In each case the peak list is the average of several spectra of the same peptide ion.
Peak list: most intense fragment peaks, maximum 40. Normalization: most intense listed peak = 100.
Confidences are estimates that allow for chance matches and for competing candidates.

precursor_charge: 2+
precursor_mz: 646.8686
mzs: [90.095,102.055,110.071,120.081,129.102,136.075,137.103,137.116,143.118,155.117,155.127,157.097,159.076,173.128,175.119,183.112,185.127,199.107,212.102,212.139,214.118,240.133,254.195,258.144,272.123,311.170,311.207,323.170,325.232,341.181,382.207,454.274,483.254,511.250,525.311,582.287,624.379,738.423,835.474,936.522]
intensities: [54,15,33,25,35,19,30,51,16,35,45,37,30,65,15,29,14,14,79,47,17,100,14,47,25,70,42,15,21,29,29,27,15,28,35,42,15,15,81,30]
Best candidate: VGTVTPNVAEAVK[+8.0142]
Estimated confidence: firm, 99%
Mods: a heavy SILAC label on K13 | Share of listed intensity explained: 55% | Bond coverage: 11 of 12 | Taxon: Escherichia coli | Residues whose order the peaks leave open: V1-G2
Peak annotations:
102.055 immonium E
129.102 a2
137.116 y1-H2O
155.127 y1
157.097 b2
240.133 b3-H2O
254.195 y2
258.144 b3
272.123 internal AEA
311.170 internal PNV
325.232 y3
382.207 internal PNVA
454.274 y4
511.250 internal PNVAE
525.311 y5
582.287 internal PNVAEA
624.379 y6
738.423 y7
835.474 y8
936.522 y9

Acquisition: Origin (species): Escherichia coli. Note that fragmentation was by HCD.